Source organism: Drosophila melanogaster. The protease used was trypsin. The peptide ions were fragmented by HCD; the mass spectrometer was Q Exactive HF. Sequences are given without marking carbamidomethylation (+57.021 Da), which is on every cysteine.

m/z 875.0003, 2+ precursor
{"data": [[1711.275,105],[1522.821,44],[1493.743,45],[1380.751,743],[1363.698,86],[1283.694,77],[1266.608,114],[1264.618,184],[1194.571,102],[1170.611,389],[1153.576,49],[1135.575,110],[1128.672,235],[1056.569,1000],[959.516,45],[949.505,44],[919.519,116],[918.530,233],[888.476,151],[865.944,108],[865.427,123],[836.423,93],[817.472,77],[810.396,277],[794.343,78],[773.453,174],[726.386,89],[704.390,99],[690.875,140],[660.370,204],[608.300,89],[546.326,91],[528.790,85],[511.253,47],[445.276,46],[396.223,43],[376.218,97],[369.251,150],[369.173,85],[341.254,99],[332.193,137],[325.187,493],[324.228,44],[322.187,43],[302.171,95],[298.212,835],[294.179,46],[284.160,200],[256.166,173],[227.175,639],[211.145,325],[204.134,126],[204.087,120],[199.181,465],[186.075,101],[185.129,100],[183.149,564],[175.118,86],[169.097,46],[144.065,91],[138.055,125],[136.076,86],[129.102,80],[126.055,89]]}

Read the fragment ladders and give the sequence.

Taking the precursor at m/z 875.0003 with its charge of 2+, we get a neutral mass of 1747.986 Da.

The y series goes from the C-terminus, and its starting value is water plus a proton (19.018):
y2 204.134: +185.116 = tentatively G + K, order unknown
y3 332.193: +128.059 = Q
y4 445.276: +113.083 = L/I
y5 546.326: +101.050 = T
y6 660.370: +114.044 = N
y7 773.453: +113.083 = L/I
y8 888.476: +115.023 = D
y9 959.516: +71.040 = A
y10 1056.569: +97.053 = P
y11 1170.611: +114.042 = N
y12 1283.694: +113.083 = L/I
y13 1380.751: +97.057 = P
y15 1522.821: +142.070 = tentatively A + A
The gap from the last y ion to the whole peptide (MH+) is 226.17, which corresponds to tentatively L/I + L/I

Stepping through the b ions from the N-terminus, beginning from a proton (1.007):
b2 227.175: +226.168 = tentatively L/I + L/I
b3 298.212: +71.037 = A
b4 369.251: +71.039 = A

Sequence with mass gaps: [226.168]AAPLNPADLNTLQ[185.116]. Read L as L or I.

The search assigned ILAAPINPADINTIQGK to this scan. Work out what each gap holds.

226.168: IL, 226.168 by calculation
185.116: GK, 185.116 by calculation
Whole peptide: calculated 1747.983 Da, measured 1747.986.

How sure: firm, 99%
Annotation:
y2: 204.134
y3: 332.193
y4: 445.276
y5: 546.326
y6: 660.370
y7: 773.453
y8: 888.476
y9: 959.516
y10: 1056.569
y10^2+: 528.790
y11: 1170.611
y12: 1283.694
y13: 1380.751
y13^2+: 690.875
y15: 1522.821
b2: 227.175
b3: 298.212
b4: 369.251
y1-H2O: 129.102
y11-NH3: 1153.576
a2: 199.181
a4: 341.254
int. AP: 169.097
int. PI-CO: 183.149
int. LA: 185.129
int. PI: 211.145
int. LAA: 256.166
int. PIN: 325.187
int. APIN: 396.223
int. PADIN: 511.253
int. PINPAD: 608.300
Probably mixed in: VDATVEGELAEQYAVR, charge 2, m/z 875.44; its peaks: y1 175.118, y7 836.423, y8 949.505, y10 1135.575, y11 1264.618